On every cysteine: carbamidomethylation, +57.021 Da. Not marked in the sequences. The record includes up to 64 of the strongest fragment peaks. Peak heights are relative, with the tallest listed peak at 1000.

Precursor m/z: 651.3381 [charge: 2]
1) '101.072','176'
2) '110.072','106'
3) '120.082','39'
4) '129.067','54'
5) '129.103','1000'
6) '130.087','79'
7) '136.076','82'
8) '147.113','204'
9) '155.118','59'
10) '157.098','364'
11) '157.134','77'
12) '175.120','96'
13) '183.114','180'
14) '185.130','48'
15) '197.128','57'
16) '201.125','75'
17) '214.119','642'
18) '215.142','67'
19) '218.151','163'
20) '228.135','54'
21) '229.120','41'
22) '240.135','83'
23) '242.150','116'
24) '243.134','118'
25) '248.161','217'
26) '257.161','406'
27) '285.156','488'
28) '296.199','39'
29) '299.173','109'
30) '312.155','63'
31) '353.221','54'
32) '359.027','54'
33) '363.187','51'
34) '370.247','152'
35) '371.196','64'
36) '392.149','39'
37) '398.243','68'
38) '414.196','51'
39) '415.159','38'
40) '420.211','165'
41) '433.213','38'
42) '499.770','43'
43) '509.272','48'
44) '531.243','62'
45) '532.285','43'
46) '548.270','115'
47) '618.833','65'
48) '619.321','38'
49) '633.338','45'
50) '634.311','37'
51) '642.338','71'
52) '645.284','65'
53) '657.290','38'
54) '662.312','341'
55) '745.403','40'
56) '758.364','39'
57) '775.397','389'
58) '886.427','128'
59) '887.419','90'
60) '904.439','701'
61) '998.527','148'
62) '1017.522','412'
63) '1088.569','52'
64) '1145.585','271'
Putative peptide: GVGAIELNQGDTK
P(correct): 99%
Modifications: none | Explained intensity: 79% | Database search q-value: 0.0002 | From protein: NAD(P)-binding domain-containing protein (Esi_0012_0056, D8LDG8) | Position in protein: 281-293 | Organism: Ectocarpus siliculosus | Order taken from the database: G1-V2
Explained peaks: 101.072 -> Imm-Q, 129.067 -> int. GA, 129.103 -> a2, 130.087 -> y1-NH3, 147.113 -> y1, 157.098 -> b2, 157.134 -> int. AI-CO, 185.130 -> int. AI, 214.119 -> b3, 215.142 -> int. IE-CO, 228.135 -> int. LN, 242.150 -> int. GAI, 243.134 -> int. IE, 248.161 -> y2, 257.161 -> a4, 285.156 -> b4, 363.187 -> y3, 370.247 -> a5, 371.196 -> int. GAIE, 398.243 -> b5, 415.159 -> int. NQGD, 420.211 -> y4, 531.243 -> y5-NH3, 548.270 -> y5, 642.338 -> p-H2O^2, 645.284 -> y6-NH3, 662.312 -> y6, 758.364 -> y7-NH3, 775.397 -> y7, 886.427 -> y8-H2O, 887.419 -> y8-NH3, 904.439 -> y8, 1017.522 -> y9, 1088.569 -> y10, 1145.585 -> y11

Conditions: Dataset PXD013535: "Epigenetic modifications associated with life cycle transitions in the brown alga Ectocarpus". Organism(s): Ectocarpus siliculosus. Experimental condition: strain: Ec32; material: histones from isolated nuclei; extract: acid-extracted histones, SDS-PAGE gel band, protease digest. Protease: trypsin. Instrument: Q Exactive HF-X (fragmentation by HCD).